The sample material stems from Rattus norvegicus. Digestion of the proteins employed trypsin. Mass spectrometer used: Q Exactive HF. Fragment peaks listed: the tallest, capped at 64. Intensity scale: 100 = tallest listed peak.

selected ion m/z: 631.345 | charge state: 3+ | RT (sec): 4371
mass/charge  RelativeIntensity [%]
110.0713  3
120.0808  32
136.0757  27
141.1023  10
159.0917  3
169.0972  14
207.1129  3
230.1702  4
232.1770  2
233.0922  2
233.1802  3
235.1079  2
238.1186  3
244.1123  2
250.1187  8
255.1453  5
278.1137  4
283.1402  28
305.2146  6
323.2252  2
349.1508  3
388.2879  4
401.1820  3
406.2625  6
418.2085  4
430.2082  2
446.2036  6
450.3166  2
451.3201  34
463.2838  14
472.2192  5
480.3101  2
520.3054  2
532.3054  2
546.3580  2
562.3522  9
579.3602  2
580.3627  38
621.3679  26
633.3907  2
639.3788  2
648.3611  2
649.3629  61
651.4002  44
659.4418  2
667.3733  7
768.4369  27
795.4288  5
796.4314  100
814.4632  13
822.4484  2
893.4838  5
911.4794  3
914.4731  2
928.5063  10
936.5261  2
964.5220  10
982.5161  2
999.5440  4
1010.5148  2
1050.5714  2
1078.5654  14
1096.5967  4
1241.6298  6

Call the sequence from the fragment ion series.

At charge 3+, a precursor m/z of 631.345 gives a neutral mass of 1891.013 Da.

We read the y series from the C-terminus, starting from water plus a proton (19.018):
y1 451.3201: +432.3023 = K(+304.21)
y2 580.3627: +129.0426 = E
y3 651.4002: +71.0375 = A
y4 814.4632: +163.0630 = Y
y5 928.5063: +114.0431 = N
y6 999.5440: +71.0377 = A
y7 1096.5967: +97.0527 = P
MH+ - last y ion: 795.42 = a gap that this step does not resolve

b series, read from the N-terminus, starting from a proton (1.007):
b1 406.2625: +405.2552 = T with the terminal +304.21
b2 463.2838: +57.0213 = G
b3 649.3629: +186.0791 = W
b4 796.4314: +147.0685 = F
b5 893.4838: +97.0524 = P
b6 964.5220: +71.0382 = A
b7 1078.5654: +114.0434 = N
b8 1241.6298: +163.0644 = Y
Last b ion to MH+ minus water: 632.38 = a gap that this step does not resolve

Calculated mass 1891.013 Da; matched peptide (tmtpro)-TGWFPANYAEK(tmtpro).

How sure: almost certain, 99%
Explained peaks: 796.4314 -> b_4; 649.3629 -> b_3; 651.4002 -> y_3; 580.3627 -> y_2; 451.3201 -> y_1; 120.0808 -> immonium F; 283.1402 -> int(PAN); 768.4369 -> a_4; 136.0757 -> immonium Y; 621.3679 -> a_3; 463.2838 -> b_2; 1078.5654 -> b_7; 169.0972 -> int(PA); 814.4632 -> y_4; 964.5220 -> b_6; 141.1023 -> int(PA-28); 928.5063 -> y_5; 562.3522 -> y_2-18; 250.1187 -> int(NY-28); 446.2036 -> int(PANY); 406.2625 -> b_1; 1241.6298 -> b_8; 305.2146 -> whole tag; 893.4838 -> b_5; 1096.5967 -> y_7; 278.1137 -> int(NY); 999.5440 -> y_6; 159.0917 -> immonium W; 207.1129 -> int(YA-28); 911.4794 -> y_5-17; 349.1508 -> int(ANY); 982.5161 -> y_6-17; 936.5261 -> a_6; 633.3907 -> y_3-18; 235.1079 -> int(YA); 1050.5714 -> a_7; 430.2082 -> int(FPAN)